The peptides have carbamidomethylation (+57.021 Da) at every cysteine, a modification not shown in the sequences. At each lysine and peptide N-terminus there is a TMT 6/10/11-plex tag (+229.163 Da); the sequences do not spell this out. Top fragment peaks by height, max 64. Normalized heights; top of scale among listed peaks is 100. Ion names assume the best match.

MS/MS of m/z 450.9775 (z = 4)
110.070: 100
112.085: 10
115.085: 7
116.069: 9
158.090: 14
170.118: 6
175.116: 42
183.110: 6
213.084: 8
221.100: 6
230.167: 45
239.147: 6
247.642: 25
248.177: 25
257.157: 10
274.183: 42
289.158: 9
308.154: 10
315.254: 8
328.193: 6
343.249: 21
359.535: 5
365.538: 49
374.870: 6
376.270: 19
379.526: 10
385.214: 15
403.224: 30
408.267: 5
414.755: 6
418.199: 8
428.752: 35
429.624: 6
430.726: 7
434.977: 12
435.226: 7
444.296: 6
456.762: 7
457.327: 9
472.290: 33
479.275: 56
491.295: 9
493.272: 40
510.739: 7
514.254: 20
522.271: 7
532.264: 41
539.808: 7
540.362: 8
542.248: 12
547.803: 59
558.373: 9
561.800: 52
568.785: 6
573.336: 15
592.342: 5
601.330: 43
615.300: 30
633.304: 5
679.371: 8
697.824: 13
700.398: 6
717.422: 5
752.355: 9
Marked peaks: {"y1+": 175.116, "y2+": 274.183, "y3+": 403.224, "y4+": 532.264, "b1+": 343.249, "b2+": 472.290, "b3+": 601.330, "b4+": 700.398, "b5++": 428.752, "b6++": 493.272, "b7++": 561.800, "b7+++": 374.870, "y1-NH3+": 158.090, "y2-NH3+": 257.157, "y3-H2O+": 385.214, "y4-H2O+": 514.254, "y5-CH4SO+": 615.300, "y6-CH4SO+": 752.355, "y8-H2O++": 542.248, "a1+": 315.254, "a2+": 444.296, "a3+": 573.336, "prec-CH4SO++++": 434.977, "VREH internal": 522.271, "H immonium": 110.070, "R-NH3 immonium": 112.085, "whole tag": 230.167, "prec-CH4SO++++ isotope": 435.226}
Top candidate: LEEVREHM(ox)EEVR (very strong)
Formula: C72[13C]4H126N21[15N]O26S; Monoisotopic mass: 1799.9039 Da; Error: -12.7 ppm; Intensity explained: 61%; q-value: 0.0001; Taxon: Mus musculus

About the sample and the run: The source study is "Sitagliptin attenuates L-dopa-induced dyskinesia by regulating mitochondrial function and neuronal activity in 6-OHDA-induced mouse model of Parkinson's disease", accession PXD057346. The sample material stems from Mus musculus. Sample conditions: run type: fraction series; material: striatum; mixed conditions: vehicle + L-dopa and sitagliptin + L-dopa; fraction: fraction 01. Protease: trypsin. Instrument: Orbitrap Exploris 240; fragmentation: HCD.